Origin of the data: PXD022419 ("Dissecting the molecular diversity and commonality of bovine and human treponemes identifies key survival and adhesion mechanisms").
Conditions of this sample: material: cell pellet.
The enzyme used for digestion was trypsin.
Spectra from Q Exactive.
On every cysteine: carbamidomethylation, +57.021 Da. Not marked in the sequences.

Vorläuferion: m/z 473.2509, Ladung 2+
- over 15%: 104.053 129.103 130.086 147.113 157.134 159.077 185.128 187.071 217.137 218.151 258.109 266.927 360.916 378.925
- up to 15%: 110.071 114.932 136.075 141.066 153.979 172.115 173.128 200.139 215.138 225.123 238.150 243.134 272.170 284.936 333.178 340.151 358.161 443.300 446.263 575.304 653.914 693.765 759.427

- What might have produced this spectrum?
  DAAIELDAK
Confidence in the match: near certain

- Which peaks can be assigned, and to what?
    159.077 a2
  187.071 b2
  218.151 y2
  129.103 y1-18
  147.113 y1
  157.134 int AI-28
  258.109 b3
  130.086 y1-17
  185.128 int AI
  446.263 y4
  575.304 y5
  243.134 int IE
  333.178 y3
  200.139 y2-18
  215.138 int IE-28
  759.427 y7
  358.161 int ELD
  225.123 int IE-18
  340.151 int ELD-18

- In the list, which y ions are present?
  y1, y2, y3, y4, y5 and y7.

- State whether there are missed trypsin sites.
  Missed cleavages: none.